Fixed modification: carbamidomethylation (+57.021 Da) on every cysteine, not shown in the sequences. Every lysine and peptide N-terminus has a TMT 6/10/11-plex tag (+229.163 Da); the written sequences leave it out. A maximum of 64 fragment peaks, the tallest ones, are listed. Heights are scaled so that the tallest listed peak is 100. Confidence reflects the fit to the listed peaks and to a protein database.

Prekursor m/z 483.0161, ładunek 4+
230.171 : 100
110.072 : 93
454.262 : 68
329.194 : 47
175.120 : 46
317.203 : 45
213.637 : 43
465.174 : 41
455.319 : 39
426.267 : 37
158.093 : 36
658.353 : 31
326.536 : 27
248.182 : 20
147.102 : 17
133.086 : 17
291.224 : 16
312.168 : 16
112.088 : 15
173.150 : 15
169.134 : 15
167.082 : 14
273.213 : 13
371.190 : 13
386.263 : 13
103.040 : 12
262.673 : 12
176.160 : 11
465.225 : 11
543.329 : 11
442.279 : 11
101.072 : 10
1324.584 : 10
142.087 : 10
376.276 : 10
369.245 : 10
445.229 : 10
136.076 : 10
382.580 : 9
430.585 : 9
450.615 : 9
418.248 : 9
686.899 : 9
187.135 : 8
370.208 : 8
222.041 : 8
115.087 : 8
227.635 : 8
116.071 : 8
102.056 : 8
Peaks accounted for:
- 175.120: y_1
- 329.194: y_3
- 442.279: y_4
- 543.329: y_5
- 658.353: y_6
- 317.203: b_1
- 454.262: b_2
- 227.635: b_2++
- 158.093: y_1-NH3
- 312.168: y_3-NH3
- 370.208: y_7-H2O++
- 426.267: a_2
- 455.319: int(PK)
- 110.072: imm. H
- 112.088: imm. R-NH3
- 230.171: intact tag
Suggested sequence: SHPKS(+79.97)PVDTLPGR
Probability: 0.99
Formula: C76[13C]8H140N21[15N]2O26P
Error: +3.4 ppm
Bond coverage: 7 of 12
Protein match: Storkhead-box protein 2 (Stox2, Q499E5)
Residues: 726-738
Neutral mass: 1928.035 Da

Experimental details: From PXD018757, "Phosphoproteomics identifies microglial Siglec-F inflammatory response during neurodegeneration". The biological source of the sample is Mus musculus. Sample details: method: TMT labelled, phosphopeptide enrichment, LC-MS/MS. The proteins underwent trypsin digestion. Note that fragmentation was by HCD.